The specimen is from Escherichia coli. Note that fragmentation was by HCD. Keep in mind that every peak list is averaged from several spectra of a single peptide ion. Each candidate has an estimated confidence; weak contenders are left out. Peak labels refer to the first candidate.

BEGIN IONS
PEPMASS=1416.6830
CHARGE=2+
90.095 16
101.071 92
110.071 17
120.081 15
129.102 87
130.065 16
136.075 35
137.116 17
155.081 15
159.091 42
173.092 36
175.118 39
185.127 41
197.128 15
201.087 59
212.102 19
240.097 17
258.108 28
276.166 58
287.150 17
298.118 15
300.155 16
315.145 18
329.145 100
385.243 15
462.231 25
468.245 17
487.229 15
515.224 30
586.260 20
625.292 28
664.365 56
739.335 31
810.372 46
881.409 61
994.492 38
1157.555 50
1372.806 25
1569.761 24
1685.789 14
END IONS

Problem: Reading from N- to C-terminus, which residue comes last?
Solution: R (arginine).

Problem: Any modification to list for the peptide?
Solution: None to report.

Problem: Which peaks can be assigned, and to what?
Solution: 101.071 is imm Q, 136.075 is imm Y, 159.091 is imm W, 173.092 is a2, 175.118 is y1, 185.127 is int(LA), 201.087 is b2, 240.097 is int(EQ-H2O), 258.108 is int(EQ), 276.166 is y2, 287.150 is int(QW-CO), 315.145 is int(QW), 329.145 is b3, 462.231 is y4, 487.229 is a4, 515.224 is b4, 586.260 is b5, 625.292 is y5, 739.335 is y6, 810.372 is y7, 881.409 is y8, 994.492 is y9, 1157.555 is y10, 1569.761 is y14

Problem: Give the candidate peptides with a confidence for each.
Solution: AEQWATGLKYDANNIYLAANYGETR (prob. 99%)